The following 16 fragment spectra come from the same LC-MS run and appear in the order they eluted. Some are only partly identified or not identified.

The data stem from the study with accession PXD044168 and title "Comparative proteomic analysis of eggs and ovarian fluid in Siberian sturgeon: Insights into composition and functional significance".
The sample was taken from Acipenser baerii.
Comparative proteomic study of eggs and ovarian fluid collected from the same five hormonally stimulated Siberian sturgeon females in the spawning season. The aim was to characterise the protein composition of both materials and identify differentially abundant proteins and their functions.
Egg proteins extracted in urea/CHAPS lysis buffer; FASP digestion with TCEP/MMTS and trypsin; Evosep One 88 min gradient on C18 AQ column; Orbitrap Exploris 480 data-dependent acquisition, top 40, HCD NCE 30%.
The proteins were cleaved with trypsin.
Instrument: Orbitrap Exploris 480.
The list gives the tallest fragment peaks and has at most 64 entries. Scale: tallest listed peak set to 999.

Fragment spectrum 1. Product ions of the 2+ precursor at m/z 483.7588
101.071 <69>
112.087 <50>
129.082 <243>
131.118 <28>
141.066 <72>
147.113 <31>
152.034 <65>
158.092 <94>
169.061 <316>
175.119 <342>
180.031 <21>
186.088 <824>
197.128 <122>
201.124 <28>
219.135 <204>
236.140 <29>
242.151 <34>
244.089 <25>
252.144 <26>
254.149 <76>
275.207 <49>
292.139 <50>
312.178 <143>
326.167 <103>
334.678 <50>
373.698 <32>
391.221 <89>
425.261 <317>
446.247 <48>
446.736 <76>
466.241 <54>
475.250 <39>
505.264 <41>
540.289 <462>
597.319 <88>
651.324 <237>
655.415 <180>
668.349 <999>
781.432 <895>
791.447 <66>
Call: GQIQDLHR - 0.98
What each peak is: 175.119 is y1 | 312.178 is y2 | 425.261 is y3 | 540.289 is y4 | 668.349 is y5 | 334.678 is y5²⁺ | 781.432 is y6 | 391.221 is y6²⁺ | 186.088 is b2 | 651.324 is y5-NH3 | 326.167 is y5-NH3²⁺ | 446.247 is y7-H2O²⁺ | 446.736 is y7-NH3²⁺ | 169.061 is b2-NH3 | 158.092 is a2 | 475.250 is parent-NH3²⁺ | 242.151 is internal QI | 101.071 is immonium Q | 112.087 is immonium R-NH3

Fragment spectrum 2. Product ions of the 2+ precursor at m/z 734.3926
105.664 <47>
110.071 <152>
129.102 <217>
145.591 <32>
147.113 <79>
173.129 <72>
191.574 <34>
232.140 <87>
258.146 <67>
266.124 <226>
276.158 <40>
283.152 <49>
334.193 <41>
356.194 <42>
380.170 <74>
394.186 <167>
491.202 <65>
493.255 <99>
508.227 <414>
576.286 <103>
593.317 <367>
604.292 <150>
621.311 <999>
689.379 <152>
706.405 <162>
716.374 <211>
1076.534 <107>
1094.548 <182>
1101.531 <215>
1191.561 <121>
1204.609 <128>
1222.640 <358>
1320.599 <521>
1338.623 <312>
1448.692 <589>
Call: no reliable match

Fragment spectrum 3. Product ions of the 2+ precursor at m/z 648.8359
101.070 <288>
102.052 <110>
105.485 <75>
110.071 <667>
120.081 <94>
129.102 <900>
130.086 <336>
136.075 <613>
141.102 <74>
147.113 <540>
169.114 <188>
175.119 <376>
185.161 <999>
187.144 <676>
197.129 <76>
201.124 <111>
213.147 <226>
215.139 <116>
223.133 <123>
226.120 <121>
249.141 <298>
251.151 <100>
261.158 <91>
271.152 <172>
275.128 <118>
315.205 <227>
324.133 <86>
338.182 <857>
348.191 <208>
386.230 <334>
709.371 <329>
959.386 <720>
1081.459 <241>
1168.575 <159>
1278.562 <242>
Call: unknown

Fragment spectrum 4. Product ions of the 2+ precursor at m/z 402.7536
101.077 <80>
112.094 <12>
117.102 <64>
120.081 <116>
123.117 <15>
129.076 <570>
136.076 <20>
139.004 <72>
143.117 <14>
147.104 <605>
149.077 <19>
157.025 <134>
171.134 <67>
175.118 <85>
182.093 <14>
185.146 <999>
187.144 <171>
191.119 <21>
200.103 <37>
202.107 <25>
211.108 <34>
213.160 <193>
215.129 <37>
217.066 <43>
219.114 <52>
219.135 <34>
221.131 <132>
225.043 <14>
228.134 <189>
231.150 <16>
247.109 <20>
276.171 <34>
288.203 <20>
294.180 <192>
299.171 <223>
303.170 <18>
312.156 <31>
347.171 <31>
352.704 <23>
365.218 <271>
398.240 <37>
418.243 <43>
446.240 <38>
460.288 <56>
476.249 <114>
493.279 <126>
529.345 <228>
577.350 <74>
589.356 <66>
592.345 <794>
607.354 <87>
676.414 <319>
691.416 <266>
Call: LVVQAFK - 0.90
What each peak is: 294.180 is y2 | 365.218 is y3 | 493.279 is y4 | 592.345 is y5 | 691.416 is y6 | 213.160 is b2 | 276.171 is y2-H2O | 476.249 is y4-NH3 | 299.171 is internal VQA | 347.171 is internal QAF | 398.240 is internal VVQA | 446.240 is internal VQAF | 120.081 is immonium F

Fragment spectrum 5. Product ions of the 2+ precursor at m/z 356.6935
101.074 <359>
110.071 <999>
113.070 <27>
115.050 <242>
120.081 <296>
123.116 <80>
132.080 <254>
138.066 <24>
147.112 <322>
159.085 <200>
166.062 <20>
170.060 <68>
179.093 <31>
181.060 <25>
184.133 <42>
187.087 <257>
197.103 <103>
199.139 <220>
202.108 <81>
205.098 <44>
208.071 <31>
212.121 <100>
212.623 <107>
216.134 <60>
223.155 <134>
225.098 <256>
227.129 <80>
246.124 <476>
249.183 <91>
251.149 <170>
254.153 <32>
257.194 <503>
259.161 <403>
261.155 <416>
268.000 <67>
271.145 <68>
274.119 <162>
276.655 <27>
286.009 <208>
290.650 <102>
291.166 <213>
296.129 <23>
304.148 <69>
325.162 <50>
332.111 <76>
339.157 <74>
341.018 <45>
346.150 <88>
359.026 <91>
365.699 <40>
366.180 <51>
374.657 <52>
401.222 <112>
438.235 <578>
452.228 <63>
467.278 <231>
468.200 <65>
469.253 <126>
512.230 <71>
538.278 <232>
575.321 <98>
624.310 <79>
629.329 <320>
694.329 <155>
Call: no reliable match

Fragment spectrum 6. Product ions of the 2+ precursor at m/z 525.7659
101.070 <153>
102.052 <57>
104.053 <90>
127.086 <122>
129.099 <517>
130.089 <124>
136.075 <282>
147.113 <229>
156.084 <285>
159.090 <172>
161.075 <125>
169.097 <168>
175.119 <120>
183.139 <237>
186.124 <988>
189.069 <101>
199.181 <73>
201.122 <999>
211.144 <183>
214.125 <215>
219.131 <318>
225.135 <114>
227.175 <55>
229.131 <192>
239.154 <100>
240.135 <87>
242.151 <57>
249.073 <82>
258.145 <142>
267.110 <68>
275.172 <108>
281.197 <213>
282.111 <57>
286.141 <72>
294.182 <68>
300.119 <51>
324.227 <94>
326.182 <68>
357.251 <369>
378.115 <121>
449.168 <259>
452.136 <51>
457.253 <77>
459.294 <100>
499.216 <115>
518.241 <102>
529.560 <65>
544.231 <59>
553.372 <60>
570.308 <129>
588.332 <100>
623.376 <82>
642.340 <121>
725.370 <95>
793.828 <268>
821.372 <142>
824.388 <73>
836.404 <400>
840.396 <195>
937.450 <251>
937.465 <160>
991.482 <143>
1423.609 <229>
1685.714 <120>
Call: IPDTQMAFK - 0.60; or IPDFSGTWK - 0.20
What each peak is for the leading candidate: 147.113 is y1 | 294.182 is y2 | 725.370 is y6 | 840.396 is y7 | 937.450 is y8 | 211.144 is b2 | 101.070 is immonium Q | 104.053 is immonium M

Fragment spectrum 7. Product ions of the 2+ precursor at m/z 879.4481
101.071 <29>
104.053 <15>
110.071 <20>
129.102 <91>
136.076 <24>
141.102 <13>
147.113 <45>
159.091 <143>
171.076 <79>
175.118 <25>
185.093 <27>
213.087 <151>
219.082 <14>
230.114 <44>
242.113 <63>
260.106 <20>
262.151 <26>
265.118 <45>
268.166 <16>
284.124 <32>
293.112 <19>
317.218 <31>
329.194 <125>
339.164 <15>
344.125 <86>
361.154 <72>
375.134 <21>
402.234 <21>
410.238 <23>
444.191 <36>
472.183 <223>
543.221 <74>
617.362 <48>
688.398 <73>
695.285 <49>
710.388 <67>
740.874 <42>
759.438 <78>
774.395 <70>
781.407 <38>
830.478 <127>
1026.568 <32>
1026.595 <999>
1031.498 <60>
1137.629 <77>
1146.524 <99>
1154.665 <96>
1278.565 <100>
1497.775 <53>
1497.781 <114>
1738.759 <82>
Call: unassigned

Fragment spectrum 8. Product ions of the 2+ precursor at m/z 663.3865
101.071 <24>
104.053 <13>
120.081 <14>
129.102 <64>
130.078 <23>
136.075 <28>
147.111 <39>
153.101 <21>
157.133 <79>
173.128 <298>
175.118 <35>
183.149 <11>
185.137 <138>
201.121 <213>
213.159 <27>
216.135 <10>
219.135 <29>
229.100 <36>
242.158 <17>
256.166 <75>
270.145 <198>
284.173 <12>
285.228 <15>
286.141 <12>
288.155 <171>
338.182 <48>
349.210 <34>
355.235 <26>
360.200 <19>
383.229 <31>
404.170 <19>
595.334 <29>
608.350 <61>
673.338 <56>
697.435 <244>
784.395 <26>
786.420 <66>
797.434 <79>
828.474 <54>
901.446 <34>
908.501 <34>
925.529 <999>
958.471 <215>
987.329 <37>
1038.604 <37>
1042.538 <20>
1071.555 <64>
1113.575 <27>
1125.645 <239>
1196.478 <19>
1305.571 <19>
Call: TVSLPMPIRPSK - 0.95
What each peak is: 147.111 is y1 | 697.435 is y6 | 828.474 is y7 | 925.529 is y8 | 1038.604 is y9 | 1125.645 is y10 | 201.121 is b2 | 288.155 is b3 | 129.102 is y1-H2O | 216.135 is y2-H2O | 908.501 is y8-NH3 | 270.145 is b3-H2O | 383.229 is b4-H2O | 173.128 is a2 | 229.100 is internal PM | 595.334 is internal PMPIR | 104.053 is immonium M

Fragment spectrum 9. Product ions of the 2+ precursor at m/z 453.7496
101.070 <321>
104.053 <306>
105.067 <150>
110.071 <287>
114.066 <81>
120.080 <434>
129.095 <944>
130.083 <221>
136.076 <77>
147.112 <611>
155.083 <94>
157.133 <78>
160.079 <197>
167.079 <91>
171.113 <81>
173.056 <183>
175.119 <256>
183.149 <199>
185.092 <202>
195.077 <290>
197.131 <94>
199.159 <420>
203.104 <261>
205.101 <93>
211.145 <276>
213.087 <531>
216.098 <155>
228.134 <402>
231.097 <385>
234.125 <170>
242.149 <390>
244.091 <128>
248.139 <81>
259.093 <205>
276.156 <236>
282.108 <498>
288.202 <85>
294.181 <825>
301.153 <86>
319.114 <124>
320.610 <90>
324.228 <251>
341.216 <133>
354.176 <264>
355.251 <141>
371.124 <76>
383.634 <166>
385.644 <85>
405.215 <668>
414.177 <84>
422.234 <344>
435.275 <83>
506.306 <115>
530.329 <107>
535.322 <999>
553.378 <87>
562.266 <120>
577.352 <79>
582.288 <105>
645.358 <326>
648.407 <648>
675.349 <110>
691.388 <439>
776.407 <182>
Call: EELLQFK - 0.80
What each peak is: 147.112 is y1 | 294.181 is y2 | 422.234 is y3 | 535.322 is y4 | 648.407 is y5 | 259.093 is b2 | 405.215 is y3-NH3 | 231.097 is a2 | 101.070 is immonium Q | 120.080 is immonium F

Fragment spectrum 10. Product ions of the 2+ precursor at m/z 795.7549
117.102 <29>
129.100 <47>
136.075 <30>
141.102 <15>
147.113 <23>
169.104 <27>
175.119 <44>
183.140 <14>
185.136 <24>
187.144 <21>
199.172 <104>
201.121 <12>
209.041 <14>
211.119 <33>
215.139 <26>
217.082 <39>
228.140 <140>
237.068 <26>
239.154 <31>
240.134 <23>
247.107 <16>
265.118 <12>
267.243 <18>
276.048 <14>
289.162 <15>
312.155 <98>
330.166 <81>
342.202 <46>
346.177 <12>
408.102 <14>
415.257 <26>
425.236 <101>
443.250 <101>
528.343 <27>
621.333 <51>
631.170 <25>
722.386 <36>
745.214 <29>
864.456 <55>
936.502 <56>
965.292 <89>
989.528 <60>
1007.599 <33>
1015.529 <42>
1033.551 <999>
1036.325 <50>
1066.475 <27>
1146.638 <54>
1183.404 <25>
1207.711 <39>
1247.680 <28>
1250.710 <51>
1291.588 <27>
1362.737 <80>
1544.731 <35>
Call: C[Methylthio]SGNFAGYNC[Methylthio]GEC[Methylthio]K - 0.90
What each peak is: 147.113 is y1 | 631.170 is y5 | 745.214 is y6 | 965.292 is y8 | 1183.404 is y10 | 408.102 is b4 | 276.048 is b3-H2O | 209.041 is a2 | 136.075 is immonium Y

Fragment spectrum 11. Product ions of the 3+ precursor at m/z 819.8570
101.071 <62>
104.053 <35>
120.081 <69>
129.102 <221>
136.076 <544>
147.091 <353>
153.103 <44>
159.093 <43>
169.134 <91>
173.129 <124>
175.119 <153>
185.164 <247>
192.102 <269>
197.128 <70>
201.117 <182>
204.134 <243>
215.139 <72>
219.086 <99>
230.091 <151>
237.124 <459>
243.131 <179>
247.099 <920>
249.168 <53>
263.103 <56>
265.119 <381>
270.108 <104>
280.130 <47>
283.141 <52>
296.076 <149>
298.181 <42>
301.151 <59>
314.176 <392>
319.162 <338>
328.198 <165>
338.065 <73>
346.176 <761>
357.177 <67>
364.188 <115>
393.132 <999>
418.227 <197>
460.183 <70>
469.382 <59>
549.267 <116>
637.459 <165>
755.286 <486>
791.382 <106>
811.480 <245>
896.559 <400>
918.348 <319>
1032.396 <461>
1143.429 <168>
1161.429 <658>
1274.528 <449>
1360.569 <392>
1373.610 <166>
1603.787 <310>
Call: unknown

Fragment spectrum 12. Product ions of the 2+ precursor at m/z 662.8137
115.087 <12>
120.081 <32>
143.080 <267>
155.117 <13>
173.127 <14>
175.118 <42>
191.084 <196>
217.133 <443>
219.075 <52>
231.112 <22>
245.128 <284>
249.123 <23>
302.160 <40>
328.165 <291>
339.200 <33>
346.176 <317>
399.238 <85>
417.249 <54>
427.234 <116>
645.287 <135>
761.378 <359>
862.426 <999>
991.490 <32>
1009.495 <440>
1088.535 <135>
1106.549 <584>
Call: SMPFTVPLQC[Methylthio]R - 0.95
What each peak is: 175.118 is y1 | 761.378 is y6 | 862.426 is y7 | 1009.495 is y8 | 1106.549 is y9 | 645.287 is y5-NH3 | 991.490 is y8-H2O | 1088.535 is y9-H2O | 191.084 is a2 | 217.133 is internal PF-CO | 231.112 is internal FT-H2O | 245.128 is internal PF | 249.123 is internal FT | 328.165 is internal PFT-H2O | 339.200 is internal PLQ | 346.176 is internal PFT | 120.081 is immonium F

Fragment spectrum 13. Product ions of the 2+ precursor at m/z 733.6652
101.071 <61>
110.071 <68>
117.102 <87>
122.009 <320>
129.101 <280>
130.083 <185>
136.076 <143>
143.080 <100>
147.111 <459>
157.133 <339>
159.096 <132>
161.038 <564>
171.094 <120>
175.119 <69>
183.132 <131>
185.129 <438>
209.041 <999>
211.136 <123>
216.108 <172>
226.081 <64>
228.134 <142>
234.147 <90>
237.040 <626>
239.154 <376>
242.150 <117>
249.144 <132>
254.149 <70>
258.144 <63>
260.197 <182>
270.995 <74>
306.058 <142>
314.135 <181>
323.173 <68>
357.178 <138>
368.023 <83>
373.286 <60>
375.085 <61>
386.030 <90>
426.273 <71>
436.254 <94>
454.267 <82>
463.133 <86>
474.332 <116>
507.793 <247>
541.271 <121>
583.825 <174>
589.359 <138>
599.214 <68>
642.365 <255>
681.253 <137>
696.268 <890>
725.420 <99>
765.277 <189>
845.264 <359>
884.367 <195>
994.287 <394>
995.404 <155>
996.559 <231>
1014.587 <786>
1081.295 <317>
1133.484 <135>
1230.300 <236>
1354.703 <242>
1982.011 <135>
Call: SC[Methylthio]C[Methylthio]SC[Methylthio]C[Methylthio]PTDC[Methylthio]SK - 0.95
What each peak is: 147.111 is y1 | 234.147 is y2 | 599.214 is y5 | 696.268 is y6 | 845.264 is y7 | 1081.295 is y9 | 1230.300 is y10 | 237.040 is b2 | 386.030 is b3 | 129.101 is y1-H2O | 368.023 is b3-H2O | 209.041 is a2 | 314.135 is internal PTD | 463.133 is internal C[Methylthio]PTD

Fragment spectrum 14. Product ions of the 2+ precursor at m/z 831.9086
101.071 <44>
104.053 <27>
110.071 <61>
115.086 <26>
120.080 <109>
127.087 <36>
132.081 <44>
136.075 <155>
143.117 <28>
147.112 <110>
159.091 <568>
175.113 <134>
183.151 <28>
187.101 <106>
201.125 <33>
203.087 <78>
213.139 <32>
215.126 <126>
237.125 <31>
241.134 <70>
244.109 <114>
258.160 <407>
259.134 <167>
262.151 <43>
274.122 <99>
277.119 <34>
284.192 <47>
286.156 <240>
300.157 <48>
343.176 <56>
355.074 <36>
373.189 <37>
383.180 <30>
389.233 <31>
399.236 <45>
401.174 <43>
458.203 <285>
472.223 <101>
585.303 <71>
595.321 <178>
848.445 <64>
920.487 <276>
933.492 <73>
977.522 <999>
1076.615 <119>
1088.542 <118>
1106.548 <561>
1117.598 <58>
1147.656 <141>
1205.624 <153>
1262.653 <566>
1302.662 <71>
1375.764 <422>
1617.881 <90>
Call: DVWGVEGPIDTAFTR - 0.90
What each peak is: 595.321 is y5 | 920.487 is y8 | 977.522 is y9 | 1106.548 is y10 | 1205.624 is y11 | 1262.653 is y12 | 401.174 is b3 | 458.203 is b4 | 258.160 is y2-H2O | 1088.542 is y10-H2O | 373.189 is a3 | 244.109 is internal WG | 286.156 is internal VW | 343.176 is internal VWG | 472.223 is internal WGVE | 120.080 is immonium F | 159.091 is immonium W

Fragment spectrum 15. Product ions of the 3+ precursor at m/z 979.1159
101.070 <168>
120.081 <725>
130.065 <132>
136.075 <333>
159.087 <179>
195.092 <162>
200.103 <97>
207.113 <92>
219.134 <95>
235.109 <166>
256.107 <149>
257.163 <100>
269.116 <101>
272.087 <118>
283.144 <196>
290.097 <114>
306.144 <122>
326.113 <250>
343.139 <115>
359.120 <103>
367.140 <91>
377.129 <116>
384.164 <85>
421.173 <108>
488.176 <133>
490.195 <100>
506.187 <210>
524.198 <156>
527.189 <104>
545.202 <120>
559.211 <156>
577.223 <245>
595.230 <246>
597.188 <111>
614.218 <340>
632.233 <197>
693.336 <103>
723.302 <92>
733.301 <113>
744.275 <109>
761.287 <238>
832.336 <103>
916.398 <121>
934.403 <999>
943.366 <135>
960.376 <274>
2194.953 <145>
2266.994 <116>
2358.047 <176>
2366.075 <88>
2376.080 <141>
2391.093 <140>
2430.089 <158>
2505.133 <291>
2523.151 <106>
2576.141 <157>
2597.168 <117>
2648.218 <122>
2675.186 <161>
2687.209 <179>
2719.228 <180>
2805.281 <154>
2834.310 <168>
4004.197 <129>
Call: TWQEAQSYC[Methylthio]RNQSRDLPSIHDQAR - 0.60
What each peak is: 2391.093 is y20 | 2648.218 is y22 | 2834.310 is y23 | 2430.089 is b20-NH3 | 101.070 is immonium Q | 136.075 is immonium Y

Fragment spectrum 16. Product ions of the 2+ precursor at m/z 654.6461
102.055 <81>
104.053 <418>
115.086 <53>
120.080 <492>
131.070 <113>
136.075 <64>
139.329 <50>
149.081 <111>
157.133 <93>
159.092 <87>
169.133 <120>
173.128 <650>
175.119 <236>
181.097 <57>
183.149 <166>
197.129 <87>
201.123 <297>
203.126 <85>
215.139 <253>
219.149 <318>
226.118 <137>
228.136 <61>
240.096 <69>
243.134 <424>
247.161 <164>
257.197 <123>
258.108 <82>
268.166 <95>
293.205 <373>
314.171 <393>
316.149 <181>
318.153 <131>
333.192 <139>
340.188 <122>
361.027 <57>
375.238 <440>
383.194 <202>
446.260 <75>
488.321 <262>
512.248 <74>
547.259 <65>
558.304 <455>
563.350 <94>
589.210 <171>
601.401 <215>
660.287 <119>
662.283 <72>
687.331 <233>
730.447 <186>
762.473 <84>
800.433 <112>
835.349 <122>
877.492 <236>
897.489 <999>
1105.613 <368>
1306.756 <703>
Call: unassigned